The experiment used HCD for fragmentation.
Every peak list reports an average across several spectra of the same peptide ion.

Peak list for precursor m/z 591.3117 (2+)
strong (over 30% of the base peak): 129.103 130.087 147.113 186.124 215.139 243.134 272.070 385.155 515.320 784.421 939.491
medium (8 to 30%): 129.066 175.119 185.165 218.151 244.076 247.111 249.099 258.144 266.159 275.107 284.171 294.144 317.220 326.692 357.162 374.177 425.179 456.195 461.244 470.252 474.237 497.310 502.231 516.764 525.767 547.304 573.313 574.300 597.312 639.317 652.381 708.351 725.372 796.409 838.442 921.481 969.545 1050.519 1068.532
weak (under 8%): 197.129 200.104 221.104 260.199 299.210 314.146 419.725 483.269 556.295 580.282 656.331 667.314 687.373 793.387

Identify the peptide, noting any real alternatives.
LETGEHPGTLK - 0.99

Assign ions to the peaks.
129.103 = y1-H2O, 130.087 = y1-NH3, 147.113 = y1, 215.139 = a2, 243.134 = b2, 260.199 = y2, 326.692 = y6++, 419.725 = y8++, 425.179 = int. TGEH, 461.244 = y9-H2O++, 470.252 = y9++, 497.310 = y5-H2O, 515.320 = y5, 525.767 = y10-H2O++, 652.381 = y6, 838.442 = y8, 921.481 = y9-H2O, 939.491 = y9, 1050.519 = y10-H2O, 1068.532 = y10

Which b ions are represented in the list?
b2.

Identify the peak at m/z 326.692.
m/z 326.692 = y6++; the last 6 residues (HPGTLK), charge 2+.

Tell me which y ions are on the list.
y1, y2, y5, y6, y8, y9 and y10.